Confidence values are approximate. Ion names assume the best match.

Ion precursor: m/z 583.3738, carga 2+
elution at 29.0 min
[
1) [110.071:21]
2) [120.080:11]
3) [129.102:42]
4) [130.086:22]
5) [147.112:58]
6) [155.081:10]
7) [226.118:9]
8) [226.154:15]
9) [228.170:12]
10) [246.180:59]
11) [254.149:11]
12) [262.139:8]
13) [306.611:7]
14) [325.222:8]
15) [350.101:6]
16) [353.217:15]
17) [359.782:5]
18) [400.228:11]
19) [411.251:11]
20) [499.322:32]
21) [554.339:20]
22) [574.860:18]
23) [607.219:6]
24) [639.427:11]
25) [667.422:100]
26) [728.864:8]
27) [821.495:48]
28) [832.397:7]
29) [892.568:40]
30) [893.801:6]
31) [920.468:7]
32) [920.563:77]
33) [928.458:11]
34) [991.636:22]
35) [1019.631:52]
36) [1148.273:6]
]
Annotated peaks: 147.11 y1+ | 246.18 y2+ | 499.32 y5+ | 554.34 b5+ | 667.42 b6+ | 821.50 b8+ | 411.25 b8++ | 920.56 b9+ | 1019.63 b10+ | 129.10 y1-H2O+ | 130.09 y1-NH3+ | 228.17 y2-H2O+ | 639.43 a6+ | 892.57 a9+ | 991.64 a10+ | 574.86 precursor-NH3++ | 155.08 int. PG | 254.15 int. PGV | 353.22 int. PGVV
Candidate: RVQGLLPGVVK
How sure: firm
Monoisotopic mass: 1164.7343 Da
Intensity explained: 81%
Bond coverage: 5 of 10
From protein: Putative succinate-semialdehyde dehydrogenase [NADP(+)] (gabD2, A0R4Q0)
Measured neutral mass: 1164.733 Da
Residues the ladder does not order: R1-L5, P7-G8

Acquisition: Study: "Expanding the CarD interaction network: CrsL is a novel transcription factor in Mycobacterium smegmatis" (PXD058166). In terms of species, the sample is from Mycolicibacterium smegmatis. Recorded for this sample: material: cells; genotype: ApeB-FLAG; treatment: anhydrotetracycline induction; dose: 10 ng/mL anhydrotetracycline; time: stationary phase (24 h); medium: Middlebrook 7H9 with 0.2% glycerol and 0.05% Tween 80; extract: anti-FLAG immunoprecipitation eluate. Digest: trypsin. MS/MS on Orbitrap Fusion Lumos, fragmentation by HCD.